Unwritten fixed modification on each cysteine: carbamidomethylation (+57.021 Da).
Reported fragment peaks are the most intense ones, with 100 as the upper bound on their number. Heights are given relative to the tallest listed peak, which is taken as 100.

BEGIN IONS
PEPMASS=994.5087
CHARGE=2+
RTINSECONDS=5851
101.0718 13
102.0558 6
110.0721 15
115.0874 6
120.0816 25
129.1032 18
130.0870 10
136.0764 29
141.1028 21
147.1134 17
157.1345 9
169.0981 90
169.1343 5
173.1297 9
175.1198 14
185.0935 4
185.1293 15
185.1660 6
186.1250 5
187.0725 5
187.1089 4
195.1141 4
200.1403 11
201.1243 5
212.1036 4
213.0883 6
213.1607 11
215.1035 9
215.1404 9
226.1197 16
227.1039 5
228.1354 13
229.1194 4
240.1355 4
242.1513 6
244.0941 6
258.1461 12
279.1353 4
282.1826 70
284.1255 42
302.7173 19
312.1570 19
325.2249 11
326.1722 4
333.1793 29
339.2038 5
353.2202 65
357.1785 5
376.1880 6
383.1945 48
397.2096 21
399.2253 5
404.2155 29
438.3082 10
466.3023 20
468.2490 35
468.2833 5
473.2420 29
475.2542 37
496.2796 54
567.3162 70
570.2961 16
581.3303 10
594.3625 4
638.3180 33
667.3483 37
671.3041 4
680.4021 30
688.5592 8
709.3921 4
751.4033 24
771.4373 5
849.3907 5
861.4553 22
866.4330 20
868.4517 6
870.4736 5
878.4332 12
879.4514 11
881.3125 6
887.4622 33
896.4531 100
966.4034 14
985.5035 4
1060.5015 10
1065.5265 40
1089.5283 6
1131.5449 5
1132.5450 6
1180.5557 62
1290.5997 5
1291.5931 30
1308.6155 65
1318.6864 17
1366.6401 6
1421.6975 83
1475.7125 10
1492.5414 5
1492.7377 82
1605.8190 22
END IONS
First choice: VDPALALQDAQDLYAAGEK (99%)
Backbone bonds with an ion: 15 of 18
Species: Homo sapiens
Order taken from the database: V1-D2, A10-Q11, G17-E18
Annotated peaks:
y(1) +K: 147.11
y(3) +GE: 333.18
y(4) +A: 404.22
y(5) +A: 475.25
y(6) +Y: 638.32
y(7) +L: 751.40
y(8) +D: 866.43
y(10) +AQ: 1065.53
y(11) +D: 1180.56
y(12) +Q: 1308.62
y(13) +L: 1421.70
y(14) +A: 1492.74
y(15) +L: 1605.82
y(17)++ +PA: 887.46
b(2) +VD: 215.10
b(3) +P: 312.16
b(4) +A: 383.19
b(5) +L: 496.28
b(6) +A: 567.32
b(7) +L: 680.40
y(1)-H2O: 129.10
y(1)-NH3: 130.09
y(2)-H2O: 258.15
y(12)-H2O: 1290.60
y(12)-NH3: 1291.59
y(14)-NH3: 1475.71
a(2): 187.11
a(5): 468.28
p-H2O++: 985.50
internal PA-CO: 141.10
internal AL-CO: 157.13
internal PA: 169.10
internal DP-CO: 185.09
internal AL: 185.13
internal DA: 187.07
internal DL-CO: 201.12
internal DP: 213.09
internal DL: 229.12
internal LQ: 242.15
internal QD: 244.09
internal PAL: 282.18
internal DPA: 284.13
internal PALA: 353.22
internal LQD: 357.18
internal DPAL: 397.21
internal PALAL: 466.30
internal PALALQ: 594.36
imm. Q: 101.07
imm. E: 102.06
imm. Y: 136.08

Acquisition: The sample originates from Homo sapiens. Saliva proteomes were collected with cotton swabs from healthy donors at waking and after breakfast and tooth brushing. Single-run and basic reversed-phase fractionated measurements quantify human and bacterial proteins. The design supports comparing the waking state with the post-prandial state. Sample conditions: material: saliva; clinical group: healthy; fraction: 4. The method of fragmentation was HCD.